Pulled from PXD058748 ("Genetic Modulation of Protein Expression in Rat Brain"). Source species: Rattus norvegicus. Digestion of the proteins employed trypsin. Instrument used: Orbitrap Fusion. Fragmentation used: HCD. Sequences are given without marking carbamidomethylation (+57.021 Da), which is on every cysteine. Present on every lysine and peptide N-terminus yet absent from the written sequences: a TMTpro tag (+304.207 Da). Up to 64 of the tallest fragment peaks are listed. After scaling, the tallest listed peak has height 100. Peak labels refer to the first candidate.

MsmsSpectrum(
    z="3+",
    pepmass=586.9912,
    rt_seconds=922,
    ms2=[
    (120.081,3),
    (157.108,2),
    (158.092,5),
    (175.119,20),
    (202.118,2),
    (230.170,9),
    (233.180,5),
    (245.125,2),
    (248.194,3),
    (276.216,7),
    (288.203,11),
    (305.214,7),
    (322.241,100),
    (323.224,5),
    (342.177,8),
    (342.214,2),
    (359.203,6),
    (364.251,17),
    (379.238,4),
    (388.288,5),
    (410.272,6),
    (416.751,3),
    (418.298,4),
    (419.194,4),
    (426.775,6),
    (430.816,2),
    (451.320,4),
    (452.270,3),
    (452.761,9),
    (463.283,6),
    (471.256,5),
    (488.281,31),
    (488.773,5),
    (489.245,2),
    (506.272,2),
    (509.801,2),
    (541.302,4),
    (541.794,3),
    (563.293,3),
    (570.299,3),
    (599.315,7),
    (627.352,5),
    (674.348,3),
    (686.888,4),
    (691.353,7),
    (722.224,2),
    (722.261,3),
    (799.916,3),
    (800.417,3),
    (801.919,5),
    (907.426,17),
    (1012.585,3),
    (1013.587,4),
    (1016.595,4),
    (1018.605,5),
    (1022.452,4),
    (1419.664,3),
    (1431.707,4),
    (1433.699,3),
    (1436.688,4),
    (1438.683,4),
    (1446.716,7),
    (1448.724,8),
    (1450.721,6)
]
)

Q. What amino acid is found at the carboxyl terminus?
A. Arginine, symbol R.

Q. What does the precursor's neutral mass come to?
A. Multiplying (m/z − 1.00728) by 3 gives a neutral mass of 1757.952 Da.

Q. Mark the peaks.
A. 175.119 (y1), 359.203 (y3), 506.272 (y4), 563.293 (y5), 691.353 (y6), 907.426 (y8), 1022.452 (y9), 426.775 (b2^2), 627.352 (b6^2), 157.108 (y1-H2O), 158.092 (y1-NH3), 245.125 (y2-NH3), 342.177 (y3-NH3), 489.245 (y4-NH3), 120.081 (imm F), 305.214 (intact tag)

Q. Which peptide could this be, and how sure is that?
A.
1. KDSEQGFPSR | very high, 99%

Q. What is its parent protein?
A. Protein piccolo (Pclo, Q9JKS6), residues 1428 to 1437.